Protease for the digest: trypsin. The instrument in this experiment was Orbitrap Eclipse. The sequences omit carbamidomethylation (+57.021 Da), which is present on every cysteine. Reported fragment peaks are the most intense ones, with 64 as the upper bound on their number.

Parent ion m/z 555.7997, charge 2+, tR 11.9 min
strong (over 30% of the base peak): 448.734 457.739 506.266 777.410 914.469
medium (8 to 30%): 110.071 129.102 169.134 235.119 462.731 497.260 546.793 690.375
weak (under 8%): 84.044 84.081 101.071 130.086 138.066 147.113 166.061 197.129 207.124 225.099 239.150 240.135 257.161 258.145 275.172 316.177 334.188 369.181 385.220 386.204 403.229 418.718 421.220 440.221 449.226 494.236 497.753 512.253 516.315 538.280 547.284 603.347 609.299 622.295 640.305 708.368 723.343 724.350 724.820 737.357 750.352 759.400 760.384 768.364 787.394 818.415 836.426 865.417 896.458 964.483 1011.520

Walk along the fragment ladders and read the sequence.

The neutral mass is 1109.585 Da for the 2+ precursor at m/z 555.7997.

Take water plus a proton (19.018) as the start and read the y series from the C-terminus:
y1 147.113: +128.095 = K
y2 275.172: +128.059 = Q
y3 403.229: +128.057 = Q
y4 516.315: +113.086 = L/I
y5 603.347: +87.032 = S
y6 690.375: +87.028 = S
y7 777.410: +87.035 = S
y8 914.469: +137.059 = H
y9 1011.520: +97.051 = P
Step from the last y ion to MH+: 99.07 = V

b ladder from the N-terminus, baseline proton = 1.007:
b2 197.129: +196.122 = a gap, perhaps P + V
b3 334.188: +137.059 = H
b4 421.220: +87.032 = S
b 708.368: +287.148 = a gap, perhaps M + R
b 836.426: +128.058 = Q
b 964.483: +128.057 = Q
Mass difference, last b ion to MH+ minus H2O: 128.10 = K

Match = VPHSSSLQQK, mass (calc.) = 1109.583 Da. The masses do not tell L from I, so that choice is not read from the ladders.

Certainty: confident
What each peak is:
84.04: Imm-Q-NH3
84.08: Imm-K-NH3
101.07: Imm-Q
110.07: Imm-H
129.10: y1-H2O+
130.09: y1-NH3+
147.11: y1+
169.13: a2+
197.13: b2+
207.12: int. PH-CO
225.10: int. HS
235.12: int. PH
257.16: y2-H2O+
258.15: y2-NH3+
275.17: y2+
316.18: b3-H2O+
334.19: b3+
385.22: y3-H2O+
386.20: y3-NH3+
403.23: y3+
418.72: b8++
421.22: b4+
448.73: y8-H2O++
449.23: y8-NH3++
457.74: y8++
497.26: y9-H2O++
497.75: y9-NH3++
506.27: y9++
516.32: y4+
546.79: precursor-H2O++
547.28: precursor-NH3++
603.35: y5+
609.30: int. PHSSSL
690.38: y6+
708.37: b7+
759.40: y7-H2O+
760.38: y7-NH3+
777.41: y7+
818.42: b8-H2O+
836.43: b8+
896.46: y8-H2O+
914.47: y8+
964.48: b9+
1011.52: y9+